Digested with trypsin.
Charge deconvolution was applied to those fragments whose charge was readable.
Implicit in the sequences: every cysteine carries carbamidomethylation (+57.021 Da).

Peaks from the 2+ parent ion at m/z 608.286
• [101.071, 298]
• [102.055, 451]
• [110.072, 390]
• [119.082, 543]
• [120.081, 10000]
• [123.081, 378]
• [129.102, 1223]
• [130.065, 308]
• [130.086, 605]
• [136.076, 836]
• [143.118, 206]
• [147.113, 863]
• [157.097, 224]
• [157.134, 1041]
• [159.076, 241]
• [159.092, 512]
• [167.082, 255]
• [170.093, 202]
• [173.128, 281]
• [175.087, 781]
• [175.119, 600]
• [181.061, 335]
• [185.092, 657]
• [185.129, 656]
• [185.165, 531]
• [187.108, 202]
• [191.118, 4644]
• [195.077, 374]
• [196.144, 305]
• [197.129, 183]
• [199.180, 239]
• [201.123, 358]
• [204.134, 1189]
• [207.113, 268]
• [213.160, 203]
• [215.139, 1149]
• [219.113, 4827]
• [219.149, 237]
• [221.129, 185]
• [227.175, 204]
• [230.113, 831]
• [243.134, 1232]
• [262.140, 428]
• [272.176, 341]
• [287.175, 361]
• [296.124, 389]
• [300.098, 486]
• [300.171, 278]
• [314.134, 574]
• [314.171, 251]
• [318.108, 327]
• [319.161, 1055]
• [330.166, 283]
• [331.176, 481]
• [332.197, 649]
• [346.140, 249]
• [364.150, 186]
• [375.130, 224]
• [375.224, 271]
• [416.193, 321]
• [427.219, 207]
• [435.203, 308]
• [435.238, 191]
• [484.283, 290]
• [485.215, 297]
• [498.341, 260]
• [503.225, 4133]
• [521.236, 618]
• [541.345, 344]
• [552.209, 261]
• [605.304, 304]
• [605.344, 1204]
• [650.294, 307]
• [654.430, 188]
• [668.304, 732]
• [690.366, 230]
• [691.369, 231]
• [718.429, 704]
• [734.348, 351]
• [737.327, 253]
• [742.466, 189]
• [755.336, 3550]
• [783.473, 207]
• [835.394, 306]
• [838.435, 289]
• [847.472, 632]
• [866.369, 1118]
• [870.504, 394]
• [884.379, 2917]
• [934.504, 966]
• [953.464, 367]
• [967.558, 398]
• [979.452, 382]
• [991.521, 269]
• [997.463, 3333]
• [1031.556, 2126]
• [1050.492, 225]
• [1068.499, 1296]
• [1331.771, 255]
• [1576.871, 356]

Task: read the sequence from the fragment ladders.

The precursor is at m/z 608.286, its charge is 2+, and its neutral mass is 1214.557 Da.

From the C-terminus, the y series, with water plus one proton (19.018) as its origin:
y1 147.113: +128.095 = K
y2 204.134: +57.021 = G
y3 319.161: +115.027 = D
y(n) 521.236: +202.075 = tentatively A + M, or D + S, order unknown
y(n) 668.304: +147.068 = F
y(n) 755.336: +87.032 = S
y(n) 884.379: +129.043 = E
y(n) 997.463: +113.084 = L/I
y(n) 1068.499: +71.036 = A
Between the last y ion and the whole peptide (MH+): 147.07 = F

From a start of one proton (1.007), the b ions read from the N-terminal end:
b2 219.113: +218.106 = tentatively A + F, order unknown
b3 332.197: +113.084 = L/I

Putting the steps together: FALESF[gap 202.075]DGK. This is not a full sequence. Each L may be isoleucine.

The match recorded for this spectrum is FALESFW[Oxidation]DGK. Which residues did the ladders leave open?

W[Oxidation] accounts for the 202.075 gap (calc. 202.074).
Its calculated mass is 1214.561 Da, and the precursor gives 1214.557.

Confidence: fairly high, 90%
Peak identities: imm F 120.081; b2 219.113; a2 191.118; y4-H2O 503.225; y6 755.336; y8 997.463; y7 884.379; y9 1068.499; int LE 243.134; y1-H2O 129.102; y2 204.134; int LE-CO 215.139; y7-H2O 866.369; y3 319.161; int AL-CO 157.134; y1 147.113; y5 668.304; int AL 185.129; b3 332.197; y4 521.236; y1-NH3 130.086; imm W 159.092; imm E 102.055; y8-H2O 979.452; int W[Oxidation]D 318.108; y5-H2O 650.294; int LES 330.166; int SFW[Oxidation]D 552.209; y6-H2O 737.327; int ALE 314.171; int ESF-H2O 346.140; y9-H2O 1050.492; int W[Oxidation]DG 375.130; y2-NH3 187.108; int ESF 364.150